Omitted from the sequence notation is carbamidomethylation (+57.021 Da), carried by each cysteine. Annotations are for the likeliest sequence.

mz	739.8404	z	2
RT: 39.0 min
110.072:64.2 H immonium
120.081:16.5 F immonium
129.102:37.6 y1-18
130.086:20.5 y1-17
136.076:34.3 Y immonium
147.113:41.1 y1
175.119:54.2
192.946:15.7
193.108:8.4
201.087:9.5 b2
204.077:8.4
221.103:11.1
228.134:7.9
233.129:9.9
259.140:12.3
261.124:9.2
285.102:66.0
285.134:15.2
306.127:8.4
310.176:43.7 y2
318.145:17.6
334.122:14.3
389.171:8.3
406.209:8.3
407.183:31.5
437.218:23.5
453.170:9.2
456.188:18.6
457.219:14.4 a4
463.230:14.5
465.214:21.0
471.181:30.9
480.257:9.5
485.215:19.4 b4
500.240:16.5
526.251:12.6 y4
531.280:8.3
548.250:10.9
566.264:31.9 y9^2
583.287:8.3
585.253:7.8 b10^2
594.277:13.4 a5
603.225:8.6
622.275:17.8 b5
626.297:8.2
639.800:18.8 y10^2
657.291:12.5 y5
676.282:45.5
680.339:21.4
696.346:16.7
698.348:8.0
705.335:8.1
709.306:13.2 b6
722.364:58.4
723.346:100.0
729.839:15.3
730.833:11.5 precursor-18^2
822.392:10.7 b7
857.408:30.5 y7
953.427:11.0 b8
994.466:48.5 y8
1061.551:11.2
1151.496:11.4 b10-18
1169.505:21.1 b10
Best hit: AEFHHSIMSQ(+0.98)YK
Match confidence: 0.99
Modified residues: deamidation on Q10
Source protein: Desmoglein-1 (DSG1, Q02413)
Protein positions: 355-366
Protein's organism: Homo sapiens
Measured neutral mass: 1477.666 Da
Residues whose order the peaks leave open: A1-E2, S9-Q10

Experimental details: The sample was obtained from Homo sapiens. The sample: material: saliva; clinical group: healthy; fraction: 1. Proteolysis was carried out with trypsin. Fragmentation | HCD.